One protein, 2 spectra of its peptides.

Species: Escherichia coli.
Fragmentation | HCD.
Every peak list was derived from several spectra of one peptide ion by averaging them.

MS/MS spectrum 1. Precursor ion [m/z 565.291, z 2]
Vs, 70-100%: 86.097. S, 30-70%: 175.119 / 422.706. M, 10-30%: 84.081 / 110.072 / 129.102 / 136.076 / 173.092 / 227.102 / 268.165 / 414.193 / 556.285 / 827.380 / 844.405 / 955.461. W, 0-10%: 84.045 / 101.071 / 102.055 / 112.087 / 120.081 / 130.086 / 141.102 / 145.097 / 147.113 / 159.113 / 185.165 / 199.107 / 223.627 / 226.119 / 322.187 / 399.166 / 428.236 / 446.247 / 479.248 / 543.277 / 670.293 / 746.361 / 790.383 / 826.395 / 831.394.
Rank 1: ATIPWDRDR [99%]
Marked peaks: 86.097 is imm. L/I, 112.087 is imm. R-NH3, 145.097 is a2, 173.092 is b2, 175.119 is y1, 268.165 is b3-H2O, 399.166 is int. PWD, 414.193 is y6-NH3²⁺, 422.706 is y6²⁺, 428.236 is y3-H2O, 446.247 is y3, 479.248 is y7²⁺, 556.285 is prec-H2O²⁺, 670.293 is int. PWDRD, 826.395 is y6-H2O, 827.380 is y6-NH3, 844.405 is y6, 955.461 is b8

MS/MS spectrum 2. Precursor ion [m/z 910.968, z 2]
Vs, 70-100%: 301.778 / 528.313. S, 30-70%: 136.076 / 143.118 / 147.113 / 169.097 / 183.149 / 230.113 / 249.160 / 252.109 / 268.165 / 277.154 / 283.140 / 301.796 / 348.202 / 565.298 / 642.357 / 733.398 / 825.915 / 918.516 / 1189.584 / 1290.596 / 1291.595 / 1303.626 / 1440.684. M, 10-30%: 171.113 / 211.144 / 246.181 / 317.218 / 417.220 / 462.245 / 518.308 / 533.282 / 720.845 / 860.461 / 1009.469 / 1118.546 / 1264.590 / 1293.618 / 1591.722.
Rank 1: AVPIHNAEEAFNPNAVK [99%]
Marked peaks: 143.118 is a2, 147.113 is y1, 171.113 is b2, 183.149 is int. PI-CO, 211.144 is int. PI, 246.181 is y2, 252.109 is int. HN, 268.165 is b3, 283.140 is int. PNA, 317.218 is y3, 348.202 is int. PIH, 462.245 is int. PIHN, 518.308 is b5, 528.313 is y5, 533.282 is int. PIHNA, 642.357 is y6, 720.845 is y13²⁺, 825.915 is y15²⁺, 860.461 is y8, 1118.546 is y10, 1189.584 is y11, 1293.618 is b12, 1303.626 is y12, 1440.684 is y13

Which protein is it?
3-deoxy-manno-octulosonate cytidylyltransferase (kdsB, P04951).

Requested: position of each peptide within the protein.
AVPIHNAEEAFNPNAVK (127-143), ATIPWDRDR (158-166).

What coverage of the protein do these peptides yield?
26 of its 248 residues (10%).